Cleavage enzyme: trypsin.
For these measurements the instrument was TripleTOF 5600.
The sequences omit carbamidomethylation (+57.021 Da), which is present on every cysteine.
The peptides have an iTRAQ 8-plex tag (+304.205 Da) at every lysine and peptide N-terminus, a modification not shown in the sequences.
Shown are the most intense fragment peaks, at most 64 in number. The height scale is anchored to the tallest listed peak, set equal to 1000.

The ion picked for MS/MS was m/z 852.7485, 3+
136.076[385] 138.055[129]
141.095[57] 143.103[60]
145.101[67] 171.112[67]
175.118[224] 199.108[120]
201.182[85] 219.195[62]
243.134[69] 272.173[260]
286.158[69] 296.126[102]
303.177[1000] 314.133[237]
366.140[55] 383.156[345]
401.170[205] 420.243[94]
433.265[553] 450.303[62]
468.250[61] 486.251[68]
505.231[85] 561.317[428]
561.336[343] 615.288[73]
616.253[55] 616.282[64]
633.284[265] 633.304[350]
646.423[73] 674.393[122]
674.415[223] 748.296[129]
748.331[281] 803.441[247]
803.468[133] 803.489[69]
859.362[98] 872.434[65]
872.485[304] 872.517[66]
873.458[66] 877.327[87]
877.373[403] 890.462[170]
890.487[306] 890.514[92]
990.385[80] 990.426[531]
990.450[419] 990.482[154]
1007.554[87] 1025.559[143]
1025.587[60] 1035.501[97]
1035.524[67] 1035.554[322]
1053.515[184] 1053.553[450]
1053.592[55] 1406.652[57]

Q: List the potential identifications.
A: QQIESYPTDSILEDQSDQR
Match confidence: 99%
Other possibilities: none

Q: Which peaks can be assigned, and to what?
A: 303.177 y2 | 433.265 b1 | 1053.553 b6 | 990.450 y8 | 877.373 y7 | 136.076 immonium Y | 633.304 y5 | 561.336 b2 | 1035.554 b6-H2O | 890.487 b5 | 872.485 b5-H2O | 748.331 y6 | 314.133 PTD internal | 175.118 y1 | 674.415 b3 | 401.170 y3-NH3 | 1025.559 a6 | 803.468 b4 | 199.108 PT internal | 296.126 PTD-H2O internal | 859.362 y7-H2O | 505.231 y4 | 646.423 a3 | 615.288 y5-H2O | 243.134 IE internal | 171.112 PT-CO internal | 873.458 b5-NH3 | 1406.652 y12

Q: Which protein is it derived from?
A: SWI/SNF-related matrix-associated actin-dependent regulator of chromatin subfamily B member 1 (SMARCB1, A0ABI8AFQ9), residues 264 to 282.